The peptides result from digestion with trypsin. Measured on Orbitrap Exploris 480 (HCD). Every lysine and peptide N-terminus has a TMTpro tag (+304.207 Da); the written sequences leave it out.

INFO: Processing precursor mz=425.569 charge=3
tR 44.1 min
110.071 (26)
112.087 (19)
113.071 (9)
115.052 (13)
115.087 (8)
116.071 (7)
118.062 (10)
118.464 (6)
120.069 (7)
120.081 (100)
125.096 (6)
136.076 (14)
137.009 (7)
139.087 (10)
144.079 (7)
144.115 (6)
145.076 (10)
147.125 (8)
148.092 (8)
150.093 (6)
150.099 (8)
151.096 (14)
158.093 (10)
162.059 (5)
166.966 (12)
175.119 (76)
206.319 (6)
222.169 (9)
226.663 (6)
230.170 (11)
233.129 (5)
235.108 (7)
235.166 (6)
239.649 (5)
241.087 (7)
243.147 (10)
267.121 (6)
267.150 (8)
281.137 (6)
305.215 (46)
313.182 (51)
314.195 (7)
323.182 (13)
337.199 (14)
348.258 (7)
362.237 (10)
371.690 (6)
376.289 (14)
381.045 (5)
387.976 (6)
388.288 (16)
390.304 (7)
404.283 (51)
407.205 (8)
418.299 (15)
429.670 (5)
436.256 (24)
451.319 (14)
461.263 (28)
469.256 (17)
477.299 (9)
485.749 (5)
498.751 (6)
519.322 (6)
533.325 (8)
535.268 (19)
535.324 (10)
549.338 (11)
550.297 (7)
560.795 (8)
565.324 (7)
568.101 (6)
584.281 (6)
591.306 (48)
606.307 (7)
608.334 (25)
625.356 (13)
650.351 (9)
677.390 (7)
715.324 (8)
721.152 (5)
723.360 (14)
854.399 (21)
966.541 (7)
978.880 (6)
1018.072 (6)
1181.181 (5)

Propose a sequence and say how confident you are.
VMDFFRR
Posterior probability: 0.98

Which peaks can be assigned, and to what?
120.081 immonium F | 175.119 y(1) | 404.283 b(1) | 313.182 y(4)(2+) | 305.215 cleaved tag | 461.263 y(3)-NH3 | 608.334 y(4)-NH3 | 854.399 y(6)-NH3 | 112.087 immonium R-NH3 | 723.360 y(5)-NH3 | 376.289 a(1) | 625.356 y(4) | 158.093 y(1)-NH3 | 535.324 b(2) | 650.351 b(3) | 314.195 y(2)-NH3 | 239.649 y(3)(2+)

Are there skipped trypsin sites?
No cut occurred after R6, so the count is 1.